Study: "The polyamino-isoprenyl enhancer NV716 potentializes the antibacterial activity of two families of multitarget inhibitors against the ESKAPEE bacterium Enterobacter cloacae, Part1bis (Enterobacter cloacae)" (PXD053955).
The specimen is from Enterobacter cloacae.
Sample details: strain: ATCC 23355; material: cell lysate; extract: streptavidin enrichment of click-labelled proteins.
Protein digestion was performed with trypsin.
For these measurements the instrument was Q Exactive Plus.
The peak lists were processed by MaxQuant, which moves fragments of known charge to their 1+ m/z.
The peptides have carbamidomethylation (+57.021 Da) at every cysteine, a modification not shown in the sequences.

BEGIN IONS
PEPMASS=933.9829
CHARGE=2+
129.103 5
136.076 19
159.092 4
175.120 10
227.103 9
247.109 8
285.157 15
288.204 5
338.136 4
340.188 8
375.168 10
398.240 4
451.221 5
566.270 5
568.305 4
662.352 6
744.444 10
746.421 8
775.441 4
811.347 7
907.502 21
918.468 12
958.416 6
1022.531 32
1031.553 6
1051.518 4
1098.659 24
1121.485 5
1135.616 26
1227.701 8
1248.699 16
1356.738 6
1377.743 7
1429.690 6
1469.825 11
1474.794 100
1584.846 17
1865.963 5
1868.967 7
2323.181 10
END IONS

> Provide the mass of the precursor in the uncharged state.
Evaluating 2 × (m/z − 1.00728) gives 1865.951 Da.

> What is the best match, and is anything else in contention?
YTQPELLDYSQQLIR - secure, 99%

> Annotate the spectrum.
ion	m/z
immonium Y	136.076
y1	175.120
internal-PE	227.103
b2-H2O	247.109
y2	288.204
internal-PEL	340.188
b3-H2O	375.168
internal-PELLD	568.305
y6	744.444
y7	907.502
y8	1022.531
y9	1135.616
y10	1248.699
y11	1377.743
y12	1474.794
y13-H2O	1584.846

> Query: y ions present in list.
y1, y2, y6, y7, y8, y9, y10, y11 and y12.